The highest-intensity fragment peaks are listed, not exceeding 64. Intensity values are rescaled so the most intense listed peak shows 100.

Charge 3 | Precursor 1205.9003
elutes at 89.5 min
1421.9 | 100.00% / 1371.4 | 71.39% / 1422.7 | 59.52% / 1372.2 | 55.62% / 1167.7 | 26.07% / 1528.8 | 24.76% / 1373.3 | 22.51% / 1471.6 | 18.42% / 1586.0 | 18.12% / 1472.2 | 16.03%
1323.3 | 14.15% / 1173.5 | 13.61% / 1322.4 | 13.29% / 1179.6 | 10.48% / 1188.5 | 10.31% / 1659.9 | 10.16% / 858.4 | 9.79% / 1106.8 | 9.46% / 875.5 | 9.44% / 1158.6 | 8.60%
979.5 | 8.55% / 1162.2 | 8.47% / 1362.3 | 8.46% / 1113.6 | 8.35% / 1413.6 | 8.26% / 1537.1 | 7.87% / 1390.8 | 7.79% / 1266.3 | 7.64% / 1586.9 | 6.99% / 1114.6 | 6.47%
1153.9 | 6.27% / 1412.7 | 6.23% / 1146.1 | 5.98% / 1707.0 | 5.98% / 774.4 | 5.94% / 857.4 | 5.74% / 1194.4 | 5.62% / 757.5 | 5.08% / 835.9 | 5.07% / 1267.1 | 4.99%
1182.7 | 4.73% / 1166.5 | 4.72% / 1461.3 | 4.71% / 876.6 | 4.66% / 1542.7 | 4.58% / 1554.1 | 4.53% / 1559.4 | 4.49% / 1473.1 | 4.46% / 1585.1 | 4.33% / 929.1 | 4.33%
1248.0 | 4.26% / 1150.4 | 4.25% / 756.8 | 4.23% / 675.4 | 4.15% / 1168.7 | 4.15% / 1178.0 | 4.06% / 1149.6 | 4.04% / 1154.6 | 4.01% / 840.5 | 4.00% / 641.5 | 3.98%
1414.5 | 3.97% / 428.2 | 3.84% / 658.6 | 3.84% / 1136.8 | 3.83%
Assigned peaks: 428.2: y4; 858.4: y8; 1113.6: y11 +PSA; 835.9: y15 2+; 929.1: y17 2+ +SV; 979.5: y18 2+ +T; 1266.3: y23 2+; 1371.4: y25 2+ +PL; 1421.9: y26 2+ +T; 1471.6: y27 2+ +V; 675.4: b6; 774.4: b7 +V; 875.5: b8 +T; 1559.4: b28 2+; 840.5: y8-H2O; 1182.7: y12-H3PO4; 1362.3: y25-H2O 2+; 857.4: b8-H2O; 1154.6: b11-H2O; 1413.6: b13-NH3; 1322.4: y25-H3PO4 2+ or y24 2+; 876.6: b8 isotope; 1114.6: y11 isotope; 1414.5: b13-NH3 isotope
Possible sequences:
#1 VAEFNNVTPLSEEEVTSVKDM[Oxidation]S[Phospho]PSAETEAPLAK (high, 85%)
PTMs: oxidation on M21 and phosphorylation on S22
Formula: C151H244N37O61PS
Intensity explained: 43%
Cleavages seen: 11 of 32
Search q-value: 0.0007
Taxon: Mus musculus
Stretches of unproven order: V1-N6, P9-L10, S11-V15, S17-V18, K19-S22, P23-A25, E26-E28, P30-K33

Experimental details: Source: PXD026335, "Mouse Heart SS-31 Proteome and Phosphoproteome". Biological source: Mus musculus. Digestion enzyme: trypsin. Fragmented by CID. Fragment masses are of low resolution, good to about 0.5 m/z.